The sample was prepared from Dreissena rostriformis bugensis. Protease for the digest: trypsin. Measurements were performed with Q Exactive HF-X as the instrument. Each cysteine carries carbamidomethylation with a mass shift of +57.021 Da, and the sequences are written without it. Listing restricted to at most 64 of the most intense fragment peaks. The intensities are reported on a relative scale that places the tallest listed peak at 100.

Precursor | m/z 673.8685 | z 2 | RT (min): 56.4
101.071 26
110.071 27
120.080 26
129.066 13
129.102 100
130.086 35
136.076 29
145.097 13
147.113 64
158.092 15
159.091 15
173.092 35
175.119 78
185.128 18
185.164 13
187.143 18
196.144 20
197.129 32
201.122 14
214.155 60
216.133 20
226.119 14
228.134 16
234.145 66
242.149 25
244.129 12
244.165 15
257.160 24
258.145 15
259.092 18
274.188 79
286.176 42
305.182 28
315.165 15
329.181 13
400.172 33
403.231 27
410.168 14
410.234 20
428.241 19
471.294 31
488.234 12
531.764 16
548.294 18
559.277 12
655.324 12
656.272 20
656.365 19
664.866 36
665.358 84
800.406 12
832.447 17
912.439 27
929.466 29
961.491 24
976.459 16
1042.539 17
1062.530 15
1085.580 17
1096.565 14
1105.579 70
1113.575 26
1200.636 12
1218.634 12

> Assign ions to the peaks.
y1 = 147.113, y2 = 234.145, y3 = 305.182, y10 = 1105.579, b2 = 242.149, b3 = 329.181, b8 = 929.466, b9 = 1042.539, b10 = 1113.575, b11 = 1200.636, y1-H2O = 129.102, y1-NH3 = 130.086, y2-H2O = 216.133, b8-NH3 = 912.439, b10-NH3 = 1096.565, b10-H2O^2 = 548.294, a1 = 101.071, a2 = 214.155, precursor-H2O^2 = 664.866, precursor-NH3^2 = 665.358

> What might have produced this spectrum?
QISSLRDEIASK
Match confidence: 0.99